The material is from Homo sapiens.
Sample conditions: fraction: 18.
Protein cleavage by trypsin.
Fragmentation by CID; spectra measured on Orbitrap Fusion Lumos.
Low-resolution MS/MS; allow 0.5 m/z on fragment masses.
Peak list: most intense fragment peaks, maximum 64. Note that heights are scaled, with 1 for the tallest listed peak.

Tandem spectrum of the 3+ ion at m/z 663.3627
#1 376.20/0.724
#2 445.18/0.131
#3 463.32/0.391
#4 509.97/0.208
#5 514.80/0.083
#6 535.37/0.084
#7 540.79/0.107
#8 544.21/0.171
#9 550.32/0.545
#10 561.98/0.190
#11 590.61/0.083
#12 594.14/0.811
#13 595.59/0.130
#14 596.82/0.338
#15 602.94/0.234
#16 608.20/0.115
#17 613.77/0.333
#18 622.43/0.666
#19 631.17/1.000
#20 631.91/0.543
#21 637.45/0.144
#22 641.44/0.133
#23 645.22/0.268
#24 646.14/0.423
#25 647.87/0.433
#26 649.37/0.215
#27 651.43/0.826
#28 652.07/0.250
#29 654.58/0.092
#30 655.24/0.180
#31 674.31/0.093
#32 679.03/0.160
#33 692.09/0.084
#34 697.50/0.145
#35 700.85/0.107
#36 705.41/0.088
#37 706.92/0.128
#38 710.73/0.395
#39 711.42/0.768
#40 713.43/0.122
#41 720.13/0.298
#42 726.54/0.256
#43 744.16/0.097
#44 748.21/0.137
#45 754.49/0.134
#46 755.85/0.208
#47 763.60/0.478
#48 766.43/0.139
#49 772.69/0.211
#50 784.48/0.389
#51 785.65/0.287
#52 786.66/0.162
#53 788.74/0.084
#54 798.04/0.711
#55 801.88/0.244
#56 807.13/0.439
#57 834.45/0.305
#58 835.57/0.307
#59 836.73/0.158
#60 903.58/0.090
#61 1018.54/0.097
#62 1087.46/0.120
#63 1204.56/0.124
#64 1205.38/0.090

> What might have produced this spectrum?
(+229.16)-IGSFAEPSSVSFSSK(+229.16)
How sure: very strong, 99%
Next best: none

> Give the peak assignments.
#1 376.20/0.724 y(1)
#2 445.18/0.131 ?
#3 463.32/0.391 y(2)
#4 509.97/0.208 b(8)++
#5 514.80/0.083 ?
#6 535.37/0.084 ?
#7 540.79/0.107 ?
#8 544.21/0.171 ?
#9 550.32/0.545 y(3)
#10 561.98/0.190 ?
#11 590.61/0.083 ?
#12 594.14/0.811 ?
#13 595.59/0.130 ?
#14 596.82/0.338 ?
#15 602.94/0.234 b(10)++
#16 608.20/0.115 ?
#17 613.77/0.333 ?
#18 622.43/0.666 ?
#19 631.17/1.000 ?
#20 631.91/0.543 ?
#21 637.45/0.144 b(11)-H2O++
#22 641.44/0.133 ?
#23 645.22/0.268 ?
#24 646.14/0.423 b(11)++
#25 647.87/0.433 ?
#26 649.37/0.215 ?
#27 651.43/0.826 ?
#28 652.07/0.250 ?
#29 654.58/0.092 ?
#30 655.24/0.180 ?
#31 674.31/0.093 ?
#32 679.03/0.160 ?
#33 692.09/0.084 ?
#34 697.50/0.145 y(4)
#35 700.85/0.107 ?
#36 705.41/0.088 b(5)
#37 706.92/0.128 ?
#38 710.73/0.395 ?
#39 711.42/0.768 ?
#40 713.43/0.122 ?
#41 720.13/0.298 b(12)++
#42 726.54/0.256 ?
#43 744.16/0.097 ?
#44 748.21/0.137 ?
#45 754.49/0.134 b(13)-H2O++
#46 755.85/0.208 ?
#47 763.60/0.478 b(13)++
#48 766.43/0.139 y(5)-H2O
#49 772.69/0.211 ?
#50 784.48/0.389 y(5)
#51 785.65/0.287 ?
#52 786.66/0.162 ?
#53 788.74/0.084 ?
#54 798.04/0.711 b(14)-H2O++
#55 801.88/0.244 ?
#56 807.13/0.439 b(14)++
#57 834.45/0.305 b(6)
#58 835.57/0.307 ?
#59 836.73/0.158 ?
#60 903.58/0.090 ?
#61 1018.54/0.097 b(8)
#62 1087.46/0.120 ?
#63 1204.56/0.124 b(10)
#64 1205.38/0.090 b(10) isotope

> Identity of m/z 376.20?
That peak, m/z 376.20, is y(1): the last residue (K), charge 1+.

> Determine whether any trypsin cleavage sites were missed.
None.